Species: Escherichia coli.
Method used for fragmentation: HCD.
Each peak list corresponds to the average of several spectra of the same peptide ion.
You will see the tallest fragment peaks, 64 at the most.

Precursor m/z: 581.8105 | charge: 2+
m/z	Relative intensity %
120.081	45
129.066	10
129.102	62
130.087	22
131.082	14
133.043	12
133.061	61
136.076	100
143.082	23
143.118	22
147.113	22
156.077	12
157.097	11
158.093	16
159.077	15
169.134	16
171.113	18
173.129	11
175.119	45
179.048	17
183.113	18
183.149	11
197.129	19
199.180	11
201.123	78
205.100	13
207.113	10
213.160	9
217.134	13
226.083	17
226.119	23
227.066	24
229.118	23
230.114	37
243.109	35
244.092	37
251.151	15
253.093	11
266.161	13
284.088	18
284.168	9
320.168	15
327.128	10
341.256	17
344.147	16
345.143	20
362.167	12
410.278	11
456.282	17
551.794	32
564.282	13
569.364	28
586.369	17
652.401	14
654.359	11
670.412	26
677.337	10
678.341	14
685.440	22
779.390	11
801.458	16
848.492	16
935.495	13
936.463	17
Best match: KLVDITMTQN [0.99]
Explained intensity: 21%; Protein: Arginine--tRNA ligase (argS, P11875); Protein's organism: Escherichia coli; Order taken from the database: K1-V3, T8-Q9
Fragment matches: 133.06 y1 | 362.17 y3 | 341.26 b3 | 456.28 b4 | 569.36 b5 | 670.41 b6 | 801.46 b7 | 243.11 y2-H2O | 244.09 y2-NH3 | 345.14 y3-NH3 | 652.40 b6-H2O